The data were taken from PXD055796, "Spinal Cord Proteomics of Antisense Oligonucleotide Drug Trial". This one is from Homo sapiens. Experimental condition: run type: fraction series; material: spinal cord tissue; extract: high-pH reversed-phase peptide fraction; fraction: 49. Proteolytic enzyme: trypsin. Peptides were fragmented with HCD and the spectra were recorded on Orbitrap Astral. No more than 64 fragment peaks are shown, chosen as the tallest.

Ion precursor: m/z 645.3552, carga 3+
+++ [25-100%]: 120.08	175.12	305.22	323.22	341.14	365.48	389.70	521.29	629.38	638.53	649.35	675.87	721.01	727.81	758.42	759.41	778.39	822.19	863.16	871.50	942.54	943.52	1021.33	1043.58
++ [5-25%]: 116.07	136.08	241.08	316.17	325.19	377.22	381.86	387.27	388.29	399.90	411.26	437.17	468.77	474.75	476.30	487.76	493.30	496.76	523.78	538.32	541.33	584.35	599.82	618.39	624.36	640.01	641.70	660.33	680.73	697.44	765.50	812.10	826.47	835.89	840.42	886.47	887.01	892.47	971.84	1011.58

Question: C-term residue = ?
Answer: It is arginine (R).

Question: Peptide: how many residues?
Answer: Residue count: 14.

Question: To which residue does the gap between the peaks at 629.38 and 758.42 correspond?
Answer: The interval measures 129.04 and matches glutamate (E), residue mass 129.04.

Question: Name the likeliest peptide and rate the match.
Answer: [TMTpro]-SEQEITALEQNVIR, 0.99

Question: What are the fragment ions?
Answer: 175.12 -> y1, 387.27 -> y3, 629.38 -> y5, 758.42 -> y6, 871.50 -> y7, 942.54 -> y8, 1043.58 -> y9, 521.29 -> b2, 649.35 -> b3, 778.39 -> b4, 493.30 -> a2, 305.22 -> cleaved tag

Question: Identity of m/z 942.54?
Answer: It is y8 at m/z 942.54: the last 8 residues (ALEQNVIR), charge 1+.

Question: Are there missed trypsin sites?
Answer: None present.

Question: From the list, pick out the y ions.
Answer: y1, y3, y5, y6, y7, y8 and y9.

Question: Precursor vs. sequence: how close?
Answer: By calculation the m/z is 645.3553, which means an error of -0.2 ppm.